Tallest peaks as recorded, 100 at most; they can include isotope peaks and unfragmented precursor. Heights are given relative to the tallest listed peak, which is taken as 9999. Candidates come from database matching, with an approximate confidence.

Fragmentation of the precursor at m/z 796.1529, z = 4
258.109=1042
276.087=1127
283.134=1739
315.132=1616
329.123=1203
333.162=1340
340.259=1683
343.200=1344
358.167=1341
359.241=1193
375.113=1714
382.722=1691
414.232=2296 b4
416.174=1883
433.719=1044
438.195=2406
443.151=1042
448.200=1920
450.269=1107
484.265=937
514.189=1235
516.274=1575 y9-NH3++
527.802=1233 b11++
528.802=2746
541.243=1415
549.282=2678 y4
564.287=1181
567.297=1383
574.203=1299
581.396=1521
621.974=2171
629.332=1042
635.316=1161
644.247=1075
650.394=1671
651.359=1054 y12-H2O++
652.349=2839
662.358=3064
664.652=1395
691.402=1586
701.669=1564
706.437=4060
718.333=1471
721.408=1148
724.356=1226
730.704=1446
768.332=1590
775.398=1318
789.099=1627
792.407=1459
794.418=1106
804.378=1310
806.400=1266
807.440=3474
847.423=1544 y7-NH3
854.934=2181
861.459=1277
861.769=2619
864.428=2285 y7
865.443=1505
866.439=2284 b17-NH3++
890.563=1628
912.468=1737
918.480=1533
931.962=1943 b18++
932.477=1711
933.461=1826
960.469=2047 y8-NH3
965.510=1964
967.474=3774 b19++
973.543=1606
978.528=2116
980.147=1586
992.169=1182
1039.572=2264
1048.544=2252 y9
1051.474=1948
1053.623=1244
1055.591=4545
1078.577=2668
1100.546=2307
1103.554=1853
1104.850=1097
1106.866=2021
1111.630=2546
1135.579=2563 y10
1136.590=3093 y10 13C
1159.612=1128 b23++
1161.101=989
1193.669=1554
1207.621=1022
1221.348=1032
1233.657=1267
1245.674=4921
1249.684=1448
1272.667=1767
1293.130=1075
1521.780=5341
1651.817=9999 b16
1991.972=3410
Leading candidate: KVADALTNAVAHVDDMPNALSALSDLH(+57.02)AHK
Certainty: doubtful
Competing matches: KVADALTNAVAHVDDMPNALSALSDLHAH(+57.02)K (doubtful)
Too few site-determining ions to place the modification firmly.

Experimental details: Taxonomy: Homo sapiens. The protease used was trypsin. Instrument for these spectra: timsTOF Pro. Peaks come from MaxQuant's processed lists, in which most multiply charged fragments are given as 1+.